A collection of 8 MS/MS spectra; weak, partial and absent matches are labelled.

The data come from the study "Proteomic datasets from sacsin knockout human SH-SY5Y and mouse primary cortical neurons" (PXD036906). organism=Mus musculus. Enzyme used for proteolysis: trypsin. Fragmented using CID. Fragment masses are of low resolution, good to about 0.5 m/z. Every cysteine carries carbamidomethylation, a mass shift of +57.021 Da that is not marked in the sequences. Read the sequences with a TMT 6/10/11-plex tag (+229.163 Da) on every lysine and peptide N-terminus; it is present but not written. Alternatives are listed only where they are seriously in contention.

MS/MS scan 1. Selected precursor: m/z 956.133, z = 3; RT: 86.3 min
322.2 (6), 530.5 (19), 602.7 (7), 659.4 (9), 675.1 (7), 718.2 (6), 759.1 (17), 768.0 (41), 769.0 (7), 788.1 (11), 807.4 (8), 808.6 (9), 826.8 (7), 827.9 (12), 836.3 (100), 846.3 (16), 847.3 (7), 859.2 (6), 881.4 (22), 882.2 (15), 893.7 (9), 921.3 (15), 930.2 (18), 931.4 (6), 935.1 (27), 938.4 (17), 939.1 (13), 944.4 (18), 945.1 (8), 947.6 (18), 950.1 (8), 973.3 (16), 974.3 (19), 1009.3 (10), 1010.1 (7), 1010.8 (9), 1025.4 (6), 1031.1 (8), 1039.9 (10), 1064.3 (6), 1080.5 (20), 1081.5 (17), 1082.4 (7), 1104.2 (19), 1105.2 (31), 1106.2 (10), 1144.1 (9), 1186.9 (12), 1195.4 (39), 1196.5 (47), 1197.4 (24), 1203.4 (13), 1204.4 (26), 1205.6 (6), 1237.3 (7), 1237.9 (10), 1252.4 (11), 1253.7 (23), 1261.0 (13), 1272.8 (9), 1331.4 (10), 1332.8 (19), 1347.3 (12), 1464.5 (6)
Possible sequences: {"IGGIFEYADGPNAQVMNAEEHAFR via the M+1 peak": "95%"}
Identified fragments:
322.2 6 y2
530.5 19 ?
602.7 7 ?
659.4 9 ?
675.1 7 ?
718.2 6 ?
759.1 17 ?
768.0 41 b13^2+
769.0 7 ?
788.1 11 y6
807.4 8 y14^2+
808.6 9 ?
826.8 7 y15-18^2+
827.9 12 ?
836.3 100 y15^2+
846.3 16 b6
847.3 7 b6 isotope
859.2 6 y7
881.4 22 b15^2+
882.2 15 ?
893.7 9 y16^2+
921.3 15 ?
930.2 18 ?
931.4 6 ?
935.1 27 ?
938.4 17 ?
939.1 13 ?
944.4 18 ?
945.1 8 ?
947.6 18 ?
950.1 8 ?
973.3 16 y8
974.3 19 ?
1009.3 10 b7
1010.1 7 b7 isotope
1010.8 9 y18^2+
1025.4 6 ?
1031.1 8 ?
1039.9 10 b18^2+
1064.3 6 ?
1080.5 20 b8
1081.5 17 b8 isotope
1082.4 7 ?
1104.2 19 y9 or b19^2+
1105.2 31 ?
1106.2 10 ?
1144.1 9 ?
1186.9 12 ?
1195.4 39 b9
1196.5 47 y21-17^2+ or y21-18^2+
1197.4 24 ?
1203.4 13 y10
1204.4 26 ?
1205.6 6 ?
1237.3 7 b21^2+
1237.9 10 ?
1252.4 11 b10
1253.7 23 ?
1261.0 13 ?
1272.8 9 b22^2+
1331.4 10 y11
1332.8 19 ?
1347.3 12 ?
1464.5 6 ?

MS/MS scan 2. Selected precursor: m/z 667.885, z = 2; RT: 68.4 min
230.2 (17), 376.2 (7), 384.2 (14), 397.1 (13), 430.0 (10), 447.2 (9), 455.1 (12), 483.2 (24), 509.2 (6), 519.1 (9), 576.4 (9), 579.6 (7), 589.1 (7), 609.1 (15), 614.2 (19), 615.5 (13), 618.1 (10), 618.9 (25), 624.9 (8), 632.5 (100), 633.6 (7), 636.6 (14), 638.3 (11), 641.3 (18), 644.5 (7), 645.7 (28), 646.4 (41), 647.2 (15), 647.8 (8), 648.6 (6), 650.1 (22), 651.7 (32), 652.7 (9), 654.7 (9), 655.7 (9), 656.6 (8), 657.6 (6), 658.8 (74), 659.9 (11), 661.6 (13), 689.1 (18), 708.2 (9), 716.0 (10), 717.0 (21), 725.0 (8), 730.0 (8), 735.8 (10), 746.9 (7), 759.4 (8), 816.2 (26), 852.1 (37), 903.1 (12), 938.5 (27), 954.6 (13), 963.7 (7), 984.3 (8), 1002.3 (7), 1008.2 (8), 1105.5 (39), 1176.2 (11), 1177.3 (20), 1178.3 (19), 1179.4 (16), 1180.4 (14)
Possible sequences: {"PGVYAVSVTGR": "99%"}
Identified fragments:
230.2 17 ?
376.2 7 ?
384.2 14 b2
397.1 13 ?
430.0 10 ?
447.2 9 ?
455.1 12 a3
483.2 24 b3
509.2 6 ?
519.1 9 y5
576.4 9 ?
579.6 7 ?
589.1 7 ?
609.1 15 ?
614.2 19 ?
615.5 13 ?
618.1 10 y6
618.9 25 ?
624.9 8 ?
632.5 100 ?
633.6 7 ?
636.6 14 ?
638.3 11 ?
641.3 18 ?
644.5 7 ?
645.7 28 ?
646.4 41 b4
647.2 15 ?
647.8 8 ?
648.6 6 ?
650.1 22 ?
651.7 32 ?
652.7 9 ?
654.7 9 ?
655.7 9 ?
656.6 8 ?
657.6 6 ?
658.8 74 prec-18^2+
659.9 11 ?
661.6 13 ?
689.1 18 y7
708.2 9 ?
716.0 10 ?
717.0 21 b5
725.0 8 ?
730.0 8 ?
735.8 10 ?
746.9 7 ?
759.4 8 ?
816.2 26 b6
852.1 37 y8
903.1 12 b7
938.5 27 ?
954.6 13 ?
963.7 7 ?
984.3 8 b8-18
1002.3 7 b8
1008.2 8 y10
1105.5 39 ?
1176.2 11 ?
1177.3 20 ?
1178.3 19 ?
1179.4 16 ?
1180.4 14 ?

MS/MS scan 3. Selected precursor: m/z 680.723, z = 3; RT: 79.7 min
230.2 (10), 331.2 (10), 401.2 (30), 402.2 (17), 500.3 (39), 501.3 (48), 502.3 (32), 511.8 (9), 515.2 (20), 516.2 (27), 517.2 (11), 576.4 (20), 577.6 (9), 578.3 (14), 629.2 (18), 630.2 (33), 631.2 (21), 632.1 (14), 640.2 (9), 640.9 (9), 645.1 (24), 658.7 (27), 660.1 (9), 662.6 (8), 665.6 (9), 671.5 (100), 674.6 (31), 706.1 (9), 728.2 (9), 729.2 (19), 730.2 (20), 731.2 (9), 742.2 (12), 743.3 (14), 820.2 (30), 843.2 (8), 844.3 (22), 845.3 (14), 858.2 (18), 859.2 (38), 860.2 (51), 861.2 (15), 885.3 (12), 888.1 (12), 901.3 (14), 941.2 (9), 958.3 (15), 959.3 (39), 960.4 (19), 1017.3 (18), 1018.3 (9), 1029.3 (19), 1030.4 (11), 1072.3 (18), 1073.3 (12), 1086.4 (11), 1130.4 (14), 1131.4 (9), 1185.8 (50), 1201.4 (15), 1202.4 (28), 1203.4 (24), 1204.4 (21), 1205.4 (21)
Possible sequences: {"VAVATLTHEQMIDLLR via the M+1 peak": "98%"}
Identified fragments:
230.2 10 ?
331.2 10 ?
401.2 30 y3
402.2 17 ?
500.3 39 ?
501.3 48 ?
502.3 32 ?
511.8 9 b8^2+
515.2 20 ?
516.2 27 y4
517.2 11 y4 isotope
576.4 20 b9^2+
577.6 9 ?
578.3 14 ?
629.2 18 y5
630.2 33 ?
631.2 21 ?
632.1 14 ?
640.2 9 b10^2+
640.9 9 ?
645.1 24 ?
658.7 27 ?
660.1 9 ?
662.6 8 ?
665.6 9 ?
671.5 100 b5
674.6 31 prec-18^3+
706.1 9 b11^2+
728.2 9 ?
729.2 19 ?
730.2 20 ?
731.2 9 ?
742.2 12 ?
743.3 14 y6-17
820.2 30 b13^2+ or y14^2+
843.2 8 ?
844.3 22 ?
845.3 14 ?
858.2 18 ?
859.2 38 ?
860.2 51 ?
861.2 15 ?
885.3 12 ?
888.1 12 ?
901.3 14 ?
941.2 9 ?
958.3 15 ?
959.3 39 ?
960.4 19 ?
1017.3 18 y8
1018.3 9 y8 isotope
1029.3 19 ?
1030.4 11 ?
1072.3 18 ?
1073.3 12 ?
1086.4 11 ?
1130.4 14 ?
1131.4 9 ?
1185.8 50 ?
1201.4 15 ?
1202.4 28 ?
1203.4 24 ?
1204.4 21 ?
1205.4 21 ?

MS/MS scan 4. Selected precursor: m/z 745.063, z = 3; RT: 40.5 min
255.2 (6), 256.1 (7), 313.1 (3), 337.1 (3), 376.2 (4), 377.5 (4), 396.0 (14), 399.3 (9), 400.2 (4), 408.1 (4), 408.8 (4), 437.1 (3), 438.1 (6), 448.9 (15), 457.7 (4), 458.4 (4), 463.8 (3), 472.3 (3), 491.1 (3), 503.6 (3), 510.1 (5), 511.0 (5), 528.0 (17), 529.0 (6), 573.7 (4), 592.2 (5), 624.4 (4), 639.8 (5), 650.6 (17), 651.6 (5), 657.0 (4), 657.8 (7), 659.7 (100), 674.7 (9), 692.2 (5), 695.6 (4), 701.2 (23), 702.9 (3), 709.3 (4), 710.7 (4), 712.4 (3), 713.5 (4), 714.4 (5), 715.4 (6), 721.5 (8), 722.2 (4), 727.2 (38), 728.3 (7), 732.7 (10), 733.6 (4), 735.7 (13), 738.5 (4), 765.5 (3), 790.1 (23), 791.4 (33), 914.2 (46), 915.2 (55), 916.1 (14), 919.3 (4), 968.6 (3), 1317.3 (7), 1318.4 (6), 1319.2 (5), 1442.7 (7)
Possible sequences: {"NQQNTVPSQSQPTTDK via the M+2 peak": "95%"}
Identified fragments:
255.2 6 ?
256.1 7 ?
313.1 3 ?
337.1 3 ?
376.2 4 y1
377.5 4 ?
396.0 14 y5^2+
399.3 9 ?
400.2 4 ?
408.1 4 ?
408.8 4 ?
437.1 3 ?
438.1 6 ?
448.9 15 ?
457.7 4 ?
458.4 4 ?
463.8 3 ?
472.3 3 ?
491.1 3 y2
503.6 3 ?
510.1 5 ?
511.0 5 ?
528.0 17 ?
529.0 6 ?
573.7 4 ?
592.2 5 y3
624.4 4 ?
639.8 5 ?
650.6 17 y10-17^2+ or y10-18^2+
651.6 5 ?
657.0 4 ?
657.8 7 ?
659.7 100 y10^2+
674.7 9 ?
692.2 5 ?
695.6 4 ?
701.2 23 ?
702.9 3 ?
709.3 4 ?
710.7 4 ?
712.4 3 ?
713.5 4 ?
714.4 5 ?
715.4 6 ?
721.5 8 b11^2+
722.2 4 ?
727.2 38 ?
728.3 7 ?
732.7 10 ?
733.6 4 ?
735.7 13 ?
738.5 4 ?
765.5 3 ?
790.1 23 y5
791.4 33 ?
914.2 46 b6
915.2 55 ?
916.1 14 ?
919.3 4 ?
968.6 3 ?
1317.3 7 y10
1318.4 6 y10 isotope
1319.2 5 ?
1442.7 7 ?

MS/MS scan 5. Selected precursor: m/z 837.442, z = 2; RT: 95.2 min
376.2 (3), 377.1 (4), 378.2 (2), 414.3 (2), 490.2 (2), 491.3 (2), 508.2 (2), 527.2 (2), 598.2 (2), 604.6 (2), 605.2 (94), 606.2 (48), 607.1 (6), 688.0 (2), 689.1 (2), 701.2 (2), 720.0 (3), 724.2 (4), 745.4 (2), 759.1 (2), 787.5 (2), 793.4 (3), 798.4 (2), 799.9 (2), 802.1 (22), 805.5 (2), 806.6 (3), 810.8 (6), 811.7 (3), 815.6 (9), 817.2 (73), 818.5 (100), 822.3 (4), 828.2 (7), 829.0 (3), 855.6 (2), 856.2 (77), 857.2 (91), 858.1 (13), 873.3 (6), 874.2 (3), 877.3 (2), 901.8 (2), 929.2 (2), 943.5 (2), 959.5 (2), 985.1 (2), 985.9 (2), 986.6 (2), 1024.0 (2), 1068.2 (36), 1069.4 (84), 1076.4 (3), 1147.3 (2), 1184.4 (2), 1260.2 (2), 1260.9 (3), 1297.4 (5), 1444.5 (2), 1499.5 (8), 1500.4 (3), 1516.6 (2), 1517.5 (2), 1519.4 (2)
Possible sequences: {"FLDPDPAPSTLDR via the M+1 peak": "90%"}
Identified fragments:
376.2 3 ?
377.1 4 b1
378.2 2 ?
414.3 2 ?
490.2 2 b2
491.3 2 ?
508.2 2 ?
527.2 2 ?
598.2 2 ?
604.6 2 ?
605.2 94 b3
606.2 48 b3 isotope
607.1 6 ?
688.0 2 ?
689.1 2 ?
701.2 2 ?
720.0 3 ?
724.2 4 ?
745.4 2 ?
759.1 2 ?
787.5 2 ?
793.4 3 ?
798.4 2 ?
799.9 2 ?
802.1 22 ?
805.5 2 ?
806.6 3 ?
810.8 6 ?
811.7 3 ?
815.6 9 ?
817.2 73 b5
818.5 100 ?
822.3 4 ?
828.2 7 ?
829.0 3 ?
855.6 2 ?
856.2 77 y8
857.2 91 ?
858.1 13 ?
873.3 6 ?
874.2 3 ?
877.3 2 ?
901.8 2 ?
929.2 2 ?
943.5 2 ?
959.5 2 ?
985.1 2 ?
985.9 2 ?
986.6 2 ?
1024.0 2 ?
1068.2 36 y10
1069.4 84 ?
1076.4 3 ?
1147.3 2 ?
1184.4 2 ?
1260.2 2 ?
1260.9 3 ?
1297.4 5 ?
1444.5 2 ?
1499.5 8 ?
1500.4 3 ?
1516.6 2 ?
1517.5 2 ?
1519.4 2 ?

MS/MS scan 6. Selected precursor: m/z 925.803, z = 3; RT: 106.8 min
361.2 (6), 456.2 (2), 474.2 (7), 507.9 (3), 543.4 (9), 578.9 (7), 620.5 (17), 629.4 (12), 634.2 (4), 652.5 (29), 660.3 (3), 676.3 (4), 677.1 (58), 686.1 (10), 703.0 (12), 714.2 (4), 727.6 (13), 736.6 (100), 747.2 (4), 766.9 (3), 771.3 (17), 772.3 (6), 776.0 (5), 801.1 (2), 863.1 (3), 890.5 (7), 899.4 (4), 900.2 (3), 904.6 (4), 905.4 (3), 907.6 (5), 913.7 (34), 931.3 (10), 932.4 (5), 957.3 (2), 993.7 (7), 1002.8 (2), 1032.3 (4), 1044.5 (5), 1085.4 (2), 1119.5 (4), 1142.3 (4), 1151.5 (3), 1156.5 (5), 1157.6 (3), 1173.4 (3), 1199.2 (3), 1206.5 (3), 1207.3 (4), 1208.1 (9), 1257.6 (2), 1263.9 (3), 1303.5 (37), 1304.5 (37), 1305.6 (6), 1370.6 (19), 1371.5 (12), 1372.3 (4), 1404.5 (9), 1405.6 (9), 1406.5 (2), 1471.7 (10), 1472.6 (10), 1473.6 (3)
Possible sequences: {"DPSMSPLGAATLTPSSTCPSLIEGR via the M+1 peak": "99%"}
Identified fragments:
361.2 6 y3
456.2 2 y4-18
474.2 7 y4
507.9 3 ?
543.4 9 b9^2+
578.9 7 ?
620.5 17 ?
629.4 12 b11^2+
634.2 4 ?
652.5 29 y12^2+
660.3 3 b4
676.3 4 ?
677.1 58 b12-18^2+
686.1 10 b12^2+
703.0 12 y13^2+
714.2 4 ?
727.6 13 b13-18^2+
736.6 100 b13^2+
747.2 4 b5
766.9 3 ?
771.3 17 y7
772.3 6 y7 isotope
776.0 5 ?
801.1 2 ?
863.1 3 ?
890.5 7 ?
899.4 4 ?
900.2 3 ?
904.6 4 ?
905.4 3 ?
907.6 5 ?
913.7 34 b17-18^2+
931.3 10 y8
932.4 5 y8 isotope
957.3 2 b7
993.7 7 ?
1002.8 2 ?
1032.3 4 y9
1044.5 5 ?
1085.4 2 ?
1119.5 4 y10
1142.3 4 ?
1151.5 3 ?
1156.5 5 b10
1157.6 3 b10 isotope
1173.4 3 ?
1199.2 3 ?
1206.5 3 y11
1207.3 4 ?
1208.1 9 b22^2+
1257.6 2 b11
1263.9 3 ?
1303.5 37 y12
1304.5 37 y12 isotope
1305.6 6 ?
1370.6 19 b12
1371.5 12 b12 isotope
1372.3 4 ?
1404.5 9 y13
1405.6 9 y13 isotope
1406.5 2 ?
1471.7 10 b13
1472.6 10 b13 isotope
1473.6 3 ?

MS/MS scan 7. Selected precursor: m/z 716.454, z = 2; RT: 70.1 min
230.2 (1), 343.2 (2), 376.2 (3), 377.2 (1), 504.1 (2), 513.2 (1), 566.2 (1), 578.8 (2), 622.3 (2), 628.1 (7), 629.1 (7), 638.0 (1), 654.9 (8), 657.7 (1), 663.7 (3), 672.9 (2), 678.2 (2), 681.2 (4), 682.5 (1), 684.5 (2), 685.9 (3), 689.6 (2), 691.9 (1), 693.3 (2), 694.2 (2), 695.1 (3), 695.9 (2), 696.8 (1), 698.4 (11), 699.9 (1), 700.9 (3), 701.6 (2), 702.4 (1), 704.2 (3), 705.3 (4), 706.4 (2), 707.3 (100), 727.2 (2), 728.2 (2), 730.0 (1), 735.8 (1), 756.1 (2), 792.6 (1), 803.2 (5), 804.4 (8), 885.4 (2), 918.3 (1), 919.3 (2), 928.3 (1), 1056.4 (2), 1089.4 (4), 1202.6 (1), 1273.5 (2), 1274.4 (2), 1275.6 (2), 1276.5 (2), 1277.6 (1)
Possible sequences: {"LGLDVSLQK via the M+1 peak": "50%"}
Identified fragments:
230.2 1 ?
343.2 2 ?
376.2 3 y1
377.2 1 ?
504.1 2 y2
513.2 1 ?
566.2 1 ?
578.8 2 ?
622.3 2 ?
628.1 7 b4
629.1 7 ?
638.0 1 ?
654.9 8 ?
657.7 1 ?
663.7 3 ?
672.9 2 ?
678.2 2 ?
681.2 4 ?
682.5 1 ?
684.5 2 ?
685.9 3 ?
689.6 2 ?
691.9 1 ?
693.3 2 ?
694.2 2 ?
695.1 3 ?
695.9 2 ?
696.8 1 ?
698.4 11 ?
699.9 1 ?
700.9 3 ?
701.6 2 ?
702.4 1 ?
704.2 3 y4
705.3 4 ?
706.4 2 ?
707.3 100 ?
727.2 2 b5
728.2 2 ?
730.0 1 ?
735.8 1 ?
756.1 2 ?
792.6 1 ?
803.2 5 y5
804.4 8 ?
885.4 2 ?
918.3 1 ?
919.3 2 ?
928.3 1 ?
1056.4 2 ?
1089.4 4 ?
1202.6 1 ?
1273.5 2 ?
1274.4 2 ?
1275.6 2 ?
1276.5 2 ?
1277.6 1 ?

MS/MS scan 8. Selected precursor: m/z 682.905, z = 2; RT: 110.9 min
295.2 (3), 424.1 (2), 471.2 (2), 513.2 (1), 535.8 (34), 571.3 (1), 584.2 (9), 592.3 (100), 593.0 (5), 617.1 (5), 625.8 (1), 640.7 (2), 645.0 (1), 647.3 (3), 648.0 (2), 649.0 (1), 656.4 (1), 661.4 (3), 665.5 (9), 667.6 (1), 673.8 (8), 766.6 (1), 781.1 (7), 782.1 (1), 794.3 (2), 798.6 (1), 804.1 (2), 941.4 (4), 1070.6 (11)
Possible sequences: {"LVAAPLFELY": "99%"}
Identified fragments:
295.2 3 y2
424.1 2 ?
471.2 2 ?
513.2 1 b3
535.8 34 ?
571.3 1 ?
584.2 9 b4
592.3 100 ?
593.0 5 ?
617.1 5 ?
625.8 1 ?
640.7 2 ?
645.0 1 ?
647.3 3 ?
648.0 2 ?
649.0 1 ?
656.4 1 ?
661.4 3 ?
665.5 9 ?
667.6 1 ?
673.8 8 prec-18^2+
766.6 1 ?
781.1 7 ?
782.1 1 ?
794.3 2 b6
798.6 1 ?
804.1 2 ?
941.4 4 b7
1070.6 11 b8